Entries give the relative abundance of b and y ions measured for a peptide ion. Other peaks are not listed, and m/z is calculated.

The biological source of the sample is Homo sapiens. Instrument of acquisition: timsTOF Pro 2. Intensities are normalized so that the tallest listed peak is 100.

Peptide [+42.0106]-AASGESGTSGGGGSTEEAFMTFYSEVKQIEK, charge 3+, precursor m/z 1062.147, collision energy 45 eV
```text
276.155 = 66.7 "y(2)",
329.146 = 6.0 "b(4)",
458.188 = 36.9 "b(5)",
545.220 = 34.5 "b(6)",
562.303 = 100.0 "y(9)^2",
602.242 = 35.7 "b(7)",
686.361 = 81.5 "y(11)^2",
703.289 = 19.0 "b(8)",
790.321 = 46.4 "b(9)",
873.504 = 44.0 "y(7)",
904.364 = 66.7 "b(11)",
960.536 = 29.2 "y(8)",
1141.038 = 28.0 "y(20)^2",
1169.549 = 65.5 "y(21)^2",
1198.060 = 69.0 "y(22)^2",
1241.576 = 69.0 "y(23)^2",
1270.668 = 49.4 "y(10)",
1292.100 = 34.5 "y(24)^2",
1364.126 = 61.9 "y(26)^2",
1428.648 = 72.0 "y(27)^2",
1502.756 = 34.5 "y(12)"
```

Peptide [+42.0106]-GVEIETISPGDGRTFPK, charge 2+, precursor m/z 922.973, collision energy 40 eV
```text
570.277 = 78.7 "b(5)",
705.404 = 70.2 "y(6)",
820.431 = 9.6 "y(7)",
871.441 = 83.0 "b(8)",
974.505 = 74.5 "y(9)",
1061.537 = 66.0 "y(10)",
1174.621 = 100.0 "y(11)",
1275.669 = 54.2 "y(12)",
1353.664 = 38.3 "b(13)",
1404.712 = 80.9 "y(13)",
1601.781 = 48.9 "b(15)"
```

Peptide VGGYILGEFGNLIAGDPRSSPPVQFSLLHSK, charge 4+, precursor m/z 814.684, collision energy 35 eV
```text
371.204 = 38.0 "y(3)",
377.182 = 53.1 "b(4)",
480.269 = 38.0 "y(8)^2",
484.288 = 17.0 "y(4)",
490.266 = 3.3 "b(5)",
597.372 = 8.9 "y(5)",
603.350 = 44.3 "b(6)",
626.856 = 43.9 "y(11)^2",
660.372 = 20.7 "b(7)",
684.404 = 70.1 "y(6)",
789.414 = 100.0 "b(8)",
831.472 = 26.2 "y(7)",
840.465 = 59.8 "y(15)^2",
926.489 = 52.1 "y(17)^2",
936.483 = 12.9 "b(9)",
958.997 = 31.0 "b(19)^2",
959.531 = 37.3 "y(8)",
962.008 = 35.8 "y(18)^2",
993.504 = 32.8 "b(10)",
1002.513 = 43.5 "b(20)^2",
1018.550 = 51.7 "y(19)^2",
1058.599 = 7.4 "y(9)",
1075.092 = 44.7 "y(20)^2",
1107.547 = 23.6 "b(11)",
1132.113 = 28.8 "y(21)^2",
1149.100 = 31.0 "b(23)^2",
1160.624 = 27.7 "y(22)^2",
1220.631 = 17.7 "b(12)",
1234.158 = 30.6 "y(23)^2",
1333.715 = 24.0 "b(13)",
1339.737 = 19.2 "y(12)",
1576.801 = 17.3 "b(16)"
```

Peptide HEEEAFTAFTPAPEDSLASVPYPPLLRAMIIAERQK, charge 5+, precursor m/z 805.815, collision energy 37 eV
```text
267.109 = 56.6 "b(2)",
372.722 = 60.6 "y(6)^2",
396.151 = 79.4 "b(3)",
422.677 = 59.4 "b(7)^2",
429.264 = 44.6 "y(7)^2",
431.272 = 26.9 "y(3)",
458.196 = 57.1 "b(8)^2",
525.194 = 64.6 "b(4)",
531.730 = 76.6 "b(9)^2",
560.315 = 49.1 "y(4)",
582.254 = 56.0 "b(10)^2",
596.231 = 46.9 "b(5)",
631.352 = 100.0 "y(5)",
743.299 = 46.3 "b(6)",
744.436 = 30.3 "y(6)",
769.964 = 47.4 "y(13)^2",
818.490 = 78.9 "y(14)^2",
844.347 = 25.7 "b(7)",
900.022 = 36.6 "y(15)^2",
915.384 = 48.0 "b(8)",
948.548 = 77.1 "y(16)^2",
972.437 = 58.8 "b(18)^2",
1041.598 = 53.1 "y(18)^2",
1062.453 = 58.3 "b(9)",
1077.117 = 52.0 "y(19)^2",
1163.500 = 39.4 "b(10)",
1234.688 = 32.6 "y(22)^2",
1331.590 = 25.7 "b(12)",
1347.736 = 45.1 "y(24)^2"
```

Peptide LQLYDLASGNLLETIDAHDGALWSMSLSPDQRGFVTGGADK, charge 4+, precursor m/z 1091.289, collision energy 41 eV
```text
242.150 = 100.0 "b(2)",
355.234 = 67.2 "b(3)",
518.297 = 71.7 "b(4)",
633.324 = 92.0 "b(5)",
746.408 = 59.3 "b(6)",
817.445 = 75.2 "b(7)",
904.477 = 35.4 "b(8)",
961.499 = 84.1 "b(9)",
1019.986 = 80.5 "y(19)^2",
1075.542 = 73.4 "b(10)",
1076.528 = 91.2 "y(20)^2",
1250.612 = 91.2 "y(12)",
1266.600 = 43.4 "y(24)^2"
```

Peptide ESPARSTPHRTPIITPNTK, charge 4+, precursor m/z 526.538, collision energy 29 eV
```text
248.160 = 52.5 "y(2)",
362.203 = 55.3 "y(3)",
459.256 = 87.3 "y(4)",
541.273 = 37.6 "b(5)",
560.304 = 67.4 "y(5)",
610.810 = 81.5 "b(11)^2",
639.370 = 82.3 "y(11)^2",
673.388 = 68.8 "y(6)",
687.896 = 83.7 "y(12)^2",
715.879 = 89.4 "b(13)^2",
772.421 = 100.0 "b(14)^2",
883.525 = 57.5 "y(8)"
```

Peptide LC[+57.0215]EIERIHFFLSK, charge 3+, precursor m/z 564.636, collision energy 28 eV
```text
234.145 = 9.5 "y(2)",
274.122 = 21.7 "b(2)",
347.229 = 19.4 "y(3)",
389.716 = 23.6 "y(6)^2",
403.165 = 28.6 "b(3)",
457.742 = 20.4 "b(7)^2",
494.297 = 49.5 "y(4)",
524.309 = 25.7 "y(8)^2",
526.271 = 25.5 "b(8)^2",
588.830 = 22.5 "y(9)^2",
599.805 = 19.4 "b(9)^2",
641.366 = 8.8 "y(5)",
645.372 = 27.1 "y(10)^2",
673.340 = 20.6 "b(10)^2",
709.893 = 81.5 "y(11)^2",
729.882 = 22.9 "b(11)^2",
773.398 = 11.6 "b(12)^2",
778.425 = 19.2 "y(6)",
789.909 = 100.0 "y(12)^2",
801.392 = 13.5 "b(6)",
891.509 = 13.0 "y(7)",
914.476 = 8.0 "b(7)",
1051.535 = 6.9 "b(8)"
```

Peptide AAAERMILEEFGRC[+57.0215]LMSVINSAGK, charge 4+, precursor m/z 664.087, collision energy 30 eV
```text
476.246 = 64.8 "y(5)",
493.260 = 60.8 "b(9)^2",
589.330 = 79.2 "y(6)",
743.387 = 96.8 "b(7)",
770.392 = 100.0 "y(14)^2",
775.431 = 54.4 "y(8)",
817.893 = 78.4 "b(14)^2",
874.435 = 45.6 "b(15)^2",
899.435 = 70.4 "y(16)^2",
906.471 = 29.6 "y(9)"
```